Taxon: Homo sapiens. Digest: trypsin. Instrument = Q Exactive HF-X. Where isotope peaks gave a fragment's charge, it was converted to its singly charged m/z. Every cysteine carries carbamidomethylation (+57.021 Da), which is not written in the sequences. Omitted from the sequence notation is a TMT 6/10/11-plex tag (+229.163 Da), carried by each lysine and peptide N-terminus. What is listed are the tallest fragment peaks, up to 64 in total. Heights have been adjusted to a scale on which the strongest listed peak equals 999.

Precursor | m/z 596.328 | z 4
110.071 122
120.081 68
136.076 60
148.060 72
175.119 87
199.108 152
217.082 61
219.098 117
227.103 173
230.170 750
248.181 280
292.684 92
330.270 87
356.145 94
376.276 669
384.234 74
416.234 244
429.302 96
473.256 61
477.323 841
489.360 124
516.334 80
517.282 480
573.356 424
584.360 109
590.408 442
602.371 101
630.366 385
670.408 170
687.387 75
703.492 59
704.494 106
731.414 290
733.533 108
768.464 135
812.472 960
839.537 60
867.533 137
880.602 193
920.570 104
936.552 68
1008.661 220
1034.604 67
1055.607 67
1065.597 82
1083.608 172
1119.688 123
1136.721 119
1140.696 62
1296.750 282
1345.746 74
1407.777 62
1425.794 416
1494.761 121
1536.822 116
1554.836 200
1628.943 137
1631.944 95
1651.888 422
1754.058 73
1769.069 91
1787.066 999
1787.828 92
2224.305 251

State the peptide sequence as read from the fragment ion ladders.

Neutral precursor mass: 2381.283 Da, from m/z 596.328 at charge 4+.

y series, C-terminal residue first, counted from water plus a proton (19.018):
y1 376.276: +357.258 = K(+229.16)
y2 733.533: +357.257 = K(+229.16)
y3 880.602: +147.069 = F
y4 1008.661: +128.059 = Q
y5 1136.721: +128.060 = Q
y6 1296.750: +160.029 = C(+57.02)
y7 1425.794: +129.044 = E
y8 1554.836: +129.042 = E
y9 1651.888: +97.052 = P
MH+ minus the last y ion: 730.40 = an unread stretch

Beginning at a proton (1.007), read the b ions from the N-terminus:
b(n) 416.234: +415.227 = a gap that may be W, or A + D, or E + G, after taking off the terminal +229.16 (this step gives no order)
b(n) 517.282: +101.048 = T
b(n) 630.366: +113.084 = L/I
b(n) 731.414: +101.048 = T

Putting the steps together: [gap 415.227]TLTPEECQQFKK. This is not a full sequence. Leu and Ile weigh the same, so both are written L.

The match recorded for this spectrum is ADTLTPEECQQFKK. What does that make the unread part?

Gap 415.227 -> (tmt)-AD (415.227)
Peptide mass: 2381.287 Da (calculated).

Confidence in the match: 99%
Matched peaks: 120.081 -> immonium F, 230.170 -> intact tag, 356.145 -> int. PEE, 376.276 -> y1, 416.234 -> b2, 517.282 -> b3, 602.371 -> a4, 630.366 -> b4, 731.414 -> b5, 733.533 -> y2, 880.602 -> y3, 1008.661 -> y4, 1119.688 -> y5-NH3, 1136.721 -> y5, 1296.750 -> y6, 1407.777 -> y7-H2O, 1425.794 -> y7, 1536.822 -> y8-H2O, 1554.836 -> y8, 1651.888 -> y9